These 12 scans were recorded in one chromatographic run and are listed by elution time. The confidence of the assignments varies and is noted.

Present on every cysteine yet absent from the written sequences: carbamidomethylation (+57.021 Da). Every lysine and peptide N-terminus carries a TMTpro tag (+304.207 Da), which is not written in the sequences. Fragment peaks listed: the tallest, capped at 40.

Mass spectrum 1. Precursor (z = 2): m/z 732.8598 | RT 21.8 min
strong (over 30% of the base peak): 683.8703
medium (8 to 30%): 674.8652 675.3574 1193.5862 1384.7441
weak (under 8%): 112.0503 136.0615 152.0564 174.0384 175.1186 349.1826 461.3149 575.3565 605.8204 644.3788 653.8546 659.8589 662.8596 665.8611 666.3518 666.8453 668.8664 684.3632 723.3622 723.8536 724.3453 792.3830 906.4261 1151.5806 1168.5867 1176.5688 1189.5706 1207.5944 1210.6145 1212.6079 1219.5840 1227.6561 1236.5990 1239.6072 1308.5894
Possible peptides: {"RNS[+79.9663]SSSLSSR": "high, 98%"}
Formula: C48[13C]7H99N18[15N]2O24P; Monoisotopic mass: 1463.7054 Da; Bonds covered: 5 of 9
Ion assignments: 175.1186 is y1; 349.1826 is y3; 461.3149 is b1; 575.3565 is b2; 644.3788 is b3-98; 683.8703 is prec-98^2; 723.3622 is y7; 723.8536 is prec-18^2; 724.3453 is prec-17^2; 792.3830 is y8-98; 906.4261 is y9-98

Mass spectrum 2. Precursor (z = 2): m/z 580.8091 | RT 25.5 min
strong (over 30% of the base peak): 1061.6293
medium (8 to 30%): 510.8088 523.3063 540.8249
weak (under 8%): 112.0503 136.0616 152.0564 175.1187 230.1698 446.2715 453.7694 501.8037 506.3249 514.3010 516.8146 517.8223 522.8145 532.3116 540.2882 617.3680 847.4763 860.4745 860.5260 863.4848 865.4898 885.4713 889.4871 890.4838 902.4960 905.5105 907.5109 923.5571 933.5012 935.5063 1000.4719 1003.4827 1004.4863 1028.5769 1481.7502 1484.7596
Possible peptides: {"S[+79.9663]RSASLR": "low, 60%", "SRS[+79.9663]ASLR": "very low, 25%"}
Ion assignments, taking the likeliest candidate: 175.1187 is y1; 446.2715 is y4; 617.3680 is b3-98

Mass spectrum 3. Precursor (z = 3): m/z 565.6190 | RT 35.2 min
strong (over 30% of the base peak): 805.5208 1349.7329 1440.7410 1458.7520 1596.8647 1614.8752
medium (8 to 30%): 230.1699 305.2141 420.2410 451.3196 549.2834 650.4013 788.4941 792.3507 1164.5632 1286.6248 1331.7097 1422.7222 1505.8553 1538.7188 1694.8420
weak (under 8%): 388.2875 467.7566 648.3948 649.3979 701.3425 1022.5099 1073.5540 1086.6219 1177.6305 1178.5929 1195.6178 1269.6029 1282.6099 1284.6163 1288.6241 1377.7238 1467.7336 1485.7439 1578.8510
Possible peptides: {"DECT[+79.9663]PTRK": "high, 99%"}
Formula: C55[13C]14H118N15[15N]4O25PS; Monoisotopic mass: 1693.8356 Da; Bonds covered: 4 of 7
Ion assignments: 305.2141 is intact tag; 420.2410 is b1; 451.3196 is y1; 549.2834 is b2; 788.4941 is y4-17; 792.3507 is b4-98; 805.5208 is y4; 1177.6305 is y7-98; 1694.8420 is prec

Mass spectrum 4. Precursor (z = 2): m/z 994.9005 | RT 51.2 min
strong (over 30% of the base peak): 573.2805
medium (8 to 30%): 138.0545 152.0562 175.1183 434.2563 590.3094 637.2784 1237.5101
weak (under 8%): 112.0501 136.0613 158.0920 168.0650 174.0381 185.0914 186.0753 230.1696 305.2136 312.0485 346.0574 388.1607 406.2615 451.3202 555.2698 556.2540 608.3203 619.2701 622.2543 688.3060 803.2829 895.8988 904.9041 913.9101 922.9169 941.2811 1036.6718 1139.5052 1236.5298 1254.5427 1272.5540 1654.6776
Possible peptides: {"ESSPSS[+79.9663]YDDPSM[+15.9949]MR": "very low, 30%", "ESSPS[+79.9663]SYDDPSMM[+15.9949]R": "very low, 25%", "ESSPS[+79.9663]SYDDPSM[+15.9949]MR": "very low, 25%"}
Ion assignments, taking the likeliest candidate: 158.0920 is y1-17; 175.1183 is y1; 305.2136 is intact tag; 406.2615 is a1; 434.2563 is b1; 573.2805 is y5-64; 590.3094 is b3-18; 608.3203 is b3; 619.2701 is y5-18; 637.2784 is y5; 688.3060 is y6-64; 1139.5052 is b8-98; 1254.5427 is b9-98

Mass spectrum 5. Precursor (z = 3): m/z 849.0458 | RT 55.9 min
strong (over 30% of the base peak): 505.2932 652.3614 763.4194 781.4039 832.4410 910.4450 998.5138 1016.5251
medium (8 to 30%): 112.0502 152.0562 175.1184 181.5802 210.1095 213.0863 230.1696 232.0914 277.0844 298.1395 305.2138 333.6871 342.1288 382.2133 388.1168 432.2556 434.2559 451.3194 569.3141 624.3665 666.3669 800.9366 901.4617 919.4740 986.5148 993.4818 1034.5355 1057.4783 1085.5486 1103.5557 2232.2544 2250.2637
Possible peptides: {"EAFEEM[+15.9949]EGTSPSS[+79.9663]PPHSVAR": "fairly high, 90%", "EAFEEM[+15.9949]EGTS[+79.9663]PSSPPHSVAR": "very low, 5%"}
Formula: C98[13C]7H163N26[15N]2O41PS; Monoisotopic mass: 2544.1164 Da; Bonds covered: 11 of 19
Ion assignments, taking the likeliest candidate: 175.1184 is y1; 277.0844 is int EM[+15.9949]; 305.2138 is intact tag; 333.6871 is y6^2; 382.2133 is y7^2; 432.2556 is y4; 434.2559 is b1; 505.2932 is b2; 569.3141 is y5; 624.3665 is a3; 652.3614 is b3; 666.3669 is y6; 763.4194 is y7; 781.4039 is b4; 832.4410 is y8-98; 910.4450 is b5; 919.4740 is y9-98; 993.4818 is b6-64; 1016.5251 is y10-98; 1057.4783 is b6; 1103.5557 is y11-98

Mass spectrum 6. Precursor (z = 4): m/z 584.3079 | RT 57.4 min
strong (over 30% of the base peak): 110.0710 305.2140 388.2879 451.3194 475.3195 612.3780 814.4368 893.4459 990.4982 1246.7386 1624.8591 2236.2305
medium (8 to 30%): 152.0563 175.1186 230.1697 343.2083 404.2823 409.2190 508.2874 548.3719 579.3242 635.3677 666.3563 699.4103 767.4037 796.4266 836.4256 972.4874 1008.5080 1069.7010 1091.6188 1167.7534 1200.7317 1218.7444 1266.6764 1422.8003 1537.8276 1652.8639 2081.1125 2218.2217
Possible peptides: {"VAHSDKPGS[+79.9663]TSAVSFR": "fairly high, 95%"}
Formula: C86[13C]14H163N24[15N]4O33P; Monoisotopic mass: 2333.2026 Da; Bonds covered: 12 of 15
Ion assignments: 110.0710 is Imm-H; 175.1186 is y1; 305.2140 is intact tag; 404.2823 is b1; 409.2190 is y3; 475.3195 is b2; 508.2874 is y4; 579.3242 is y5; 612.3780 is b3; 635.3677 is int SDK; 666.3563 is y6; 699.4103 is b4; 767.4037 is y7; 796.4266 is b5-18; 814.4368 is b5; 836.4256 is y8-98; 893.4459 is y9-98; 990.4982 is y10-98; 1218.7444 is a6; 1246.7386 is b6; 1422.8003 is y11-98; 1537.8276 is y12-98; 1624.8591 is y13-98

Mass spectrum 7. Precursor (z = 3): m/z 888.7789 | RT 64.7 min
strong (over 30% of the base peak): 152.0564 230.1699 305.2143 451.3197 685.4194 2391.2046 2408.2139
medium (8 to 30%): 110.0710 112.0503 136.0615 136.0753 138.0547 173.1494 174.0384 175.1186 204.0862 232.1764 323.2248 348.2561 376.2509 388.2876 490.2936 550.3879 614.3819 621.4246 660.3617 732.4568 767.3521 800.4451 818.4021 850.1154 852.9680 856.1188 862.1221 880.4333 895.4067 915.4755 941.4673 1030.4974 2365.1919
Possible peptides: {"ANTS[+79.9663]SDLEKDDDAYK": "low, 45%", "ANTSS[+79.9663]DLEKDDDAYK": "very low, 35%", "ANT[+79.9663]SSDLEKDDDAYK": "very low, 20%"}
Ion assignments, taking the likeliest candidate: 136.0753 is Imm-Y; 305.2143 is intact tag; 348.2561 is a1; 376.2509 is b1; 451.3197 is y1; 490.2936 is b2; 614.3819 is y2; 660.3617 is b4-98; 685.4194 is y3; 800.4451 is y4; 852.9680 is y9^2; 856.1188 is prec-98^3; 915.4755 is y5; 941.4673 is b12-98^2; 1030.4974 is y6

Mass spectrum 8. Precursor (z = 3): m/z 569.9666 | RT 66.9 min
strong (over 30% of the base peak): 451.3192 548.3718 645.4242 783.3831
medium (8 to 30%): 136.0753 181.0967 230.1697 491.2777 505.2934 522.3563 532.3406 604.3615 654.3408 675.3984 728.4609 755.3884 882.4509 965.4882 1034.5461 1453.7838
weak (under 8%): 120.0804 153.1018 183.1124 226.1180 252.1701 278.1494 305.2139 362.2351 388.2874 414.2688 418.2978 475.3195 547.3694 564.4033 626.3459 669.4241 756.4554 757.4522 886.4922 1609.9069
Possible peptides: {"GEYEVT[+79.9663]PPK": "high, 99%"}
Formula: C62[13C]14H121N12[15N]4O25P; Monoisotopic mass: 1706.8777 Da; Bonds covered: 8 of 8
Ion assignments: 136.0753 is Imm-Y; 305.2139 is intact tag; 362.2351 is b1; 414.2688 is y5-98^2; 451.3192 is y1; 491.2777 is b2; 548.3718 is y2; 626.3459 is a3; 645.4242 is y3; 654.3408 is b3; 728.4609 is y4-98; 755.3884 is a4; 783.3831 is b4; 882.4509 is b5; 965.4882 is b6-98

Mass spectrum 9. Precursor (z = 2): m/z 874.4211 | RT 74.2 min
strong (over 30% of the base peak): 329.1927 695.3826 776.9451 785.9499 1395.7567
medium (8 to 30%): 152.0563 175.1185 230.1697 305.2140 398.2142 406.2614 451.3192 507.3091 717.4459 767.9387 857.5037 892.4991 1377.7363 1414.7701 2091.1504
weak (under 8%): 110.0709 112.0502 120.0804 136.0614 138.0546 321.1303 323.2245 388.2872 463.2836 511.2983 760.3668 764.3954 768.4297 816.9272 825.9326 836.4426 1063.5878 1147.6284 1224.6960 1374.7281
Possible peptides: {"TTPLAS[+79.9663]PSLS[+79.9663]PGR": "high, 98%"}
Formula: C63[13C]7H121N17[15N]2O28P2; Monoisotopic mass: 1746.8279 Da; Bonds covered: 5 of 12
Ion assignments: 175.1185 is y1; 305.2140 is intact tag; 329.1927 is y3; 398.2142 is y4-98; 406.2614 is b1; 507.3091 is b2; 511.2983 is y5-98; 695.3826 is y7-98; 717.4459 is b4; 857.5037 is b6-98

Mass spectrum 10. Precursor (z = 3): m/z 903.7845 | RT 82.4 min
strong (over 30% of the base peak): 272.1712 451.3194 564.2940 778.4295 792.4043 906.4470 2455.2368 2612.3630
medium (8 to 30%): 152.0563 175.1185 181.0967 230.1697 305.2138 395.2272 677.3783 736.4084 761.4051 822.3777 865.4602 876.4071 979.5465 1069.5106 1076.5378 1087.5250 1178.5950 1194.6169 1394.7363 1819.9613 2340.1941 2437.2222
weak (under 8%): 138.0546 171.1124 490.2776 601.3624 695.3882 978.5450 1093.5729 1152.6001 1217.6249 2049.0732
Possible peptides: {"GSDIDNPTLTVTDISPPSRS[+79.9663]PR": "fairly high, 90%", "GSDIDNPTLTVTDISPPS[+79.9663]RSPR": "very low, 10%"}
Formula: C105[13C]7H187N30[15N]2O43P; Monoisotopic mass: 2708.3343 Da; Bonds covered: 8 of 21
Ion assignments, taking the likeliest candidate: 175.1185 is y1; 272.1712 is y2; 305.2138 is intact tag; 395.2272 is int ISPP; 564.2940 is b3; 677.3783 is b4; 778.4295 is y7-98; 792.4043 is b5; 865.4602 is y8-98; 876.4071 is y7; 906.4470 is b6; 978.5450 is y9-98; 1087.5250 is b8-17; 1093.5729 is y10-98; 1194.6169 is y11-98; 1217.6249 is b9; 1394.7363 is y13-98; 1819.9613 is y17-98; 2340.1941 is b20-98

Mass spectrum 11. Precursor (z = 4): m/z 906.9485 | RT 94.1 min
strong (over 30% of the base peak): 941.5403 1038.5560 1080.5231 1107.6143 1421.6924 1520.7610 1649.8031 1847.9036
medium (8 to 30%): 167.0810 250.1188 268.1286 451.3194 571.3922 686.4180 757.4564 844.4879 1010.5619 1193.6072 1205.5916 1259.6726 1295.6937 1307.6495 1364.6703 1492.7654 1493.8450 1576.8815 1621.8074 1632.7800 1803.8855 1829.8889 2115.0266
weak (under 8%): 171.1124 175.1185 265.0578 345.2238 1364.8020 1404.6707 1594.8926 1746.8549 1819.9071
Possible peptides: {"RDTSSNDINGGVEPTPSTVSTPS[+79.9663]PSADLLGLR": "high, 99%"}
Formula: C142[13C]7H248N41[15N]2O59P; Monoisotopic mass: 3623.7641 Da; Bonds covered: 17 of 31
Ion assignments: 171.1124 is int LG; 175.1185 is y1; 265.0578 is int PS[+79.9663]; 345.2238 is y3; 571.3922 is y5; 686.4180 is y6; 757.4564 is y7; 844.4879 is y8; 941.5403 is y9; 1010.5619 is y10-98; 1080.5231 is b7; 1107.6143 is y11-98; 1193.6072 is b8; 1205.5916 is y11; 1295.6937 is y13-98; 1307.6495 is b9; 1364.6703 is b10; 1404.6707 is b11-17; 1421.6924 is b11; 1492.7654 is a12; 1520.7610 is b12; 1621.8074 is a13; 1632.7800 is b13-17; 1649.8031 is b13; 1746.8549 is b14; 1819.9071 is a15; 1829.8889 is b15-18; 1847.9036 is b15; 2115.0266 is b18-18

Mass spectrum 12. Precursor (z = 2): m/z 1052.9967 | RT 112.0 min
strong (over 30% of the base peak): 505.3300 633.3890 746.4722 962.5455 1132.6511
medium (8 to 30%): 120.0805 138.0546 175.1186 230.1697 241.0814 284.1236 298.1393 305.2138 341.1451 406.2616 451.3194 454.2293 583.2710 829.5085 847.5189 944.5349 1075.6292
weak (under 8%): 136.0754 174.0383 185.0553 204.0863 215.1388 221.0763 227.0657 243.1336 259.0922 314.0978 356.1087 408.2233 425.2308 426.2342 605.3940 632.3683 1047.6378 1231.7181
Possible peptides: {"TVQLTDLGVS[+79.9663]DLEEDS": "fairly high, 95%", "TVQLTDLGVSDLEEDS[+79.9663]": "very low, 5%"}
Formula: C79[13C]7H143N18[15N]2O38P; Monoisotopic mass: 2103.9785 Da; Bonds covered: 10 of 15
Ion assignments, taking the likeliest candidate: 215.1388 is int LT; 221.0763 is y2; 241.0814 is int EE-18; 243.1336 is int LE; 259.0922 is int EE; 305.2138 is intact tag; 406.2616 is b1; 505.3300 is b2; 605.3940 is a3; 633.3890 is b3; 746.4722 is b4; 829.5085 is b5-18; 847.5189 is b5; 944.5349 is b6-18; 962.5455 is b6; 1047.6378 is a7; 1075.6292 is b7; 1132.6511 is b8; 1231.7181 is b9

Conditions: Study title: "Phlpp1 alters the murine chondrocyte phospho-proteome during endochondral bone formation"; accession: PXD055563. Organism(s): Mus musculus. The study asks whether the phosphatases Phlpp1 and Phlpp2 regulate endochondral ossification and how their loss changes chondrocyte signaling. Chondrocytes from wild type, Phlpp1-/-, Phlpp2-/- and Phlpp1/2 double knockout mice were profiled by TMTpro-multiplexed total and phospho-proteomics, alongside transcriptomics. Recorded for this sample: material: chondrocytes; extract: phosphopeptide enriched (Fe-NTA); fraction: 02. Digestion: trypsin. Note that the instrument was Orbitrap Fusion Lumos.